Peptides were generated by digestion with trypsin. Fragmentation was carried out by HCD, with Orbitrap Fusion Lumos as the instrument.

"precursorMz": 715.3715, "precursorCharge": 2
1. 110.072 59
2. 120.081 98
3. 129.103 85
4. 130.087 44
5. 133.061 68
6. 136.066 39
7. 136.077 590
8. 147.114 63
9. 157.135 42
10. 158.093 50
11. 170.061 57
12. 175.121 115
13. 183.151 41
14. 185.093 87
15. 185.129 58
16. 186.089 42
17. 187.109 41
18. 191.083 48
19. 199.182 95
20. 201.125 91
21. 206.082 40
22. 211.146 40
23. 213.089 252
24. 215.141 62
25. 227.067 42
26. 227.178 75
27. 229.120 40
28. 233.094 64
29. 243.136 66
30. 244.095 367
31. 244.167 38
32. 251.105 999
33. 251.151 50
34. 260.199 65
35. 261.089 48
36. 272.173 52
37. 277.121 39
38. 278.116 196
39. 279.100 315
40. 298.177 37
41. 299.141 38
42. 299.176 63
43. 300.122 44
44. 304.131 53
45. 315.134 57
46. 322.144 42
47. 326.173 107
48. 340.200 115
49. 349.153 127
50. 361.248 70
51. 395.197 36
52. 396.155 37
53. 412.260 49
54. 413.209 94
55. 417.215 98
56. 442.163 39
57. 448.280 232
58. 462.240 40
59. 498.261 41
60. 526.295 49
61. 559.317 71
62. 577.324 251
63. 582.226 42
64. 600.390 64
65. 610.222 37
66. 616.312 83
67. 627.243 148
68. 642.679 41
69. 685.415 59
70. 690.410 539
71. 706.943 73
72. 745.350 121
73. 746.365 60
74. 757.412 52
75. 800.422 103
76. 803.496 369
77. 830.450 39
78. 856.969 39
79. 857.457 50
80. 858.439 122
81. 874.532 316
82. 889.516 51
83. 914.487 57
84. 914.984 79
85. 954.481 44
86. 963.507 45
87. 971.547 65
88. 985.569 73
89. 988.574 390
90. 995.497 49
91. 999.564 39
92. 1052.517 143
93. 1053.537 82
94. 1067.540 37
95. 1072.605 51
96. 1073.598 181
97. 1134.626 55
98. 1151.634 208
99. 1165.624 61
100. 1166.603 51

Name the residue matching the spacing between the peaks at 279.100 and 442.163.
With a residue mass of 163.063, tyrosine (Y) matches the gap of 163.063.

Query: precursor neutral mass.
(m/z − 1.00728) × 2 = 1428.728 Da.

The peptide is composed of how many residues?
12 residues.

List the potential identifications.
  DYYNAIIESTLK - 99%

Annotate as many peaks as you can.
ion	m/z
y(1)	147.114
y(2)	260.199
y(3)	361.248
y(4)	448.280
y(5)	577.324
y(6)	690.410
y(7)	803.496
y(8)	874.532
y(9)	988.574
y(10)	1151.634
b(2)	279.100
b(3)	442.163
b(5)	627.243
y(1)-H2O	129.103
y(1)-NH3	130.087
y(5)-H2O	559.317
y(9)-NH3	971.547
b(2)-H2O	261.089
b(5)-NH3	610.222
a(2)	251.105
int AI-CO	157.135
int NA-CO	158.093
int AI	185.129
int NA	186.089
int II-CO	199.182
int TL	215.141
int II	227.178
int IE	243.136
int YN	278.116
int NAI	299.176
int YNA	349.153
int NAII	412.260
int YNAI	462.240
imm(Y)	136.077

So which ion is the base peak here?
You are looking at a(2) at m/z 251.105, which corresponds to the first 2 residues (DY), charge 1+, minus CO.